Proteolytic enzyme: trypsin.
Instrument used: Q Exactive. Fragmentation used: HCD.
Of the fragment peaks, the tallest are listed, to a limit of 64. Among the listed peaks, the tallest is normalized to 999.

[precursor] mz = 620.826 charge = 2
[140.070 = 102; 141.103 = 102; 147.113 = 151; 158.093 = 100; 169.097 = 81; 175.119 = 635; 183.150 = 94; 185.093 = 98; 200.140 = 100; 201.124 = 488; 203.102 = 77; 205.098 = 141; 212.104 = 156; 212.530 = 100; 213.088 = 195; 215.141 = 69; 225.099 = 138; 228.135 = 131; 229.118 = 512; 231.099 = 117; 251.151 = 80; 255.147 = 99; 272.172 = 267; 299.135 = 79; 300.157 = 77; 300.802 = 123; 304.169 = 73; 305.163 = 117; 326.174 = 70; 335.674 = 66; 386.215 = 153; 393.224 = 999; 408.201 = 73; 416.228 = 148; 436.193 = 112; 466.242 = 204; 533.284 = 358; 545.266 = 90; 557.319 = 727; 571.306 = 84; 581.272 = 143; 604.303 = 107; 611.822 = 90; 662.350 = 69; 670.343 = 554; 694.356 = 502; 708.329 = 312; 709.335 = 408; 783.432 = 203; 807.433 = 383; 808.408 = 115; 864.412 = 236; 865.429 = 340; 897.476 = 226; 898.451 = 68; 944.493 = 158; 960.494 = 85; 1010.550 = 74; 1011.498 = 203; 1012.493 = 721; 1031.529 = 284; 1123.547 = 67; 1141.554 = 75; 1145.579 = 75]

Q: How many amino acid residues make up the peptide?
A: The peptide has 10 residues.

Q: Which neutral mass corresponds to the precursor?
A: 1239.637 Da, i.e. (m/z − 1.00728) × 2.

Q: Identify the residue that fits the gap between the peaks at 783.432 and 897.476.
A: A difference of 114.044 is observed; it matches asparagine (N), residue mass 114.043.

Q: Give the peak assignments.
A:
175.119  y1+ +R
272.172  y2+ +P
386.215  y3+ +N
533.284  y4+ +F
670.343  y5+ +H
335.674  y5++
783.432  y6+ +L
897.476  y7+ +N
1010.550  y8+ +L
231.099  b2+ +ET
571.306  b5+ +LNL
158.093  y1-NH3+
255.147  y2-NH3+
213.088  b2-H2O+
326.174  b3-H2O+
203.102  a2+
611.822  p-H2O++

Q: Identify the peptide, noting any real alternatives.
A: ETLNLHFNPR, probability 99%

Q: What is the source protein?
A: Galectin-2 (Lgals2, Q9Z144), residues 40 to 49.

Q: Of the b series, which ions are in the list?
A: b2 and b5.